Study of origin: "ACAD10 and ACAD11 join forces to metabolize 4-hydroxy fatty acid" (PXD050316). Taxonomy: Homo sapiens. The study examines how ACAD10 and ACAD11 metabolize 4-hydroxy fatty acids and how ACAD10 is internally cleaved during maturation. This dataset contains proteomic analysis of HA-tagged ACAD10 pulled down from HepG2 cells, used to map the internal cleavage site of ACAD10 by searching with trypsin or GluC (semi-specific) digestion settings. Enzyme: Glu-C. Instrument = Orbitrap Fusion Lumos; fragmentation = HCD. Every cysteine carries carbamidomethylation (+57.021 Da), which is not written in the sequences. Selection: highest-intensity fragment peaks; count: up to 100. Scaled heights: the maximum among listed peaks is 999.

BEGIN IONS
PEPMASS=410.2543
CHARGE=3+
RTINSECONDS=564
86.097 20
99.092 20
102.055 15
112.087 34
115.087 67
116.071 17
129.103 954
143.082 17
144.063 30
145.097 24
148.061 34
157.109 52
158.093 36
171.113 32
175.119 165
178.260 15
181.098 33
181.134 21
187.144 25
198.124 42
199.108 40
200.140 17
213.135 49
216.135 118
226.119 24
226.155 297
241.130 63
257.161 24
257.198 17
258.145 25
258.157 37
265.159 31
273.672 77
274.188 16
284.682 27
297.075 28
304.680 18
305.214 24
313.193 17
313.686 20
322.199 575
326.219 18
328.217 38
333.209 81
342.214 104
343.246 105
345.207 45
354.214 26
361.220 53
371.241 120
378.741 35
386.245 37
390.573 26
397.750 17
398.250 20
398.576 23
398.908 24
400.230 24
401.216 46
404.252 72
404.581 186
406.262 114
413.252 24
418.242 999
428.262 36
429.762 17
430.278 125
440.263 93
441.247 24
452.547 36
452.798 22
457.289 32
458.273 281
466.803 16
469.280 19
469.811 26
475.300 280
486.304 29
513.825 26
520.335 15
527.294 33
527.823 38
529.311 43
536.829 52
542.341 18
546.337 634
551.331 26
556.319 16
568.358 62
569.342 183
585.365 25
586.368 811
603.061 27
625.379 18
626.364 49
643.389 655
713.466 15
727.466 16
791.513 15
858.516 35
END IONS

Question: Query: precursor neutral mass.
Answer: 1227.741 Da. Working: subtract the proton mass 1.00728 from the m/z, then multiply by 3.

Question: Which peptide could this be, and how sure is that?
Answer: {"RTISKPKGSVR": 0.99}

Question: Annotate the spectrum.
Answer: 175.119 -> y1 | 274.188 -> y2 | 361.220 -> y3 | 418.242 -> y4 | 546.337 -> y5 | 273.672 -> y5++ | 643.389 -> y6 | 322.199 -> y6++ | 386.245 -> y7++ | 858.516 -> y8 | 429.762 -> y8++ | 486.304 -> y9++ | 536.829 -> y10++ | 258.157 -> b2 | 371.241 -> b3 | 458.273 -> b4 | 586.368 -> b5 | 342.214 -> b6++ | 406.262 -> b7++ | 527.823 -> b10++ | 157.109 -> y1-H2O | 158.093 -> y1-NH3 | 257.161 -> y2-NH3 | 400.230 -> y4-H2O | 401.216 -> y4-NH3 | 529.311 -> y5-NH3 | 265.159 -> y5-NH3++ | 625.379 -> y6-H2O | 626.364 -> y6-NH3 | 313.193 -> y6-H2O++ | 313.686 -> y6-NH3++ | 241.130 -> b2-NH3 | 354.214 -> b3-NH3 | 440.263 -> b4-H2O | 441.247 -> b4-NH3 | 568.358 -> b5-H2O | 569.342 -> b5-NH3 | 284.682 -> b5-H2O++ | 333.209 -> b6-H2O++ | 397.750 -> b7-NH3++ | 469.280 -> b9-H2O++ | 343.246 -> a3 | 430.278 -> a4 | 404.252 -> p-H2O+++ | 404.581 -> p-NH3+++ | 198.124 -> int. SK-H2O | 216.135 -> int. SK | 226.155 -> int. KP | 86.097 -> Imm-L/I | 112.087 -> Imm-R-NH3

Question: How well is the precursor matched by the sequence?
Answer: Expected m/z 410.2543; deviation -0.1 ppm.

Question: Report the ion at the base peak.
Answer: At m/z 418.242: y4, corresponding to the last 4 residues (GSVR), charge 1+.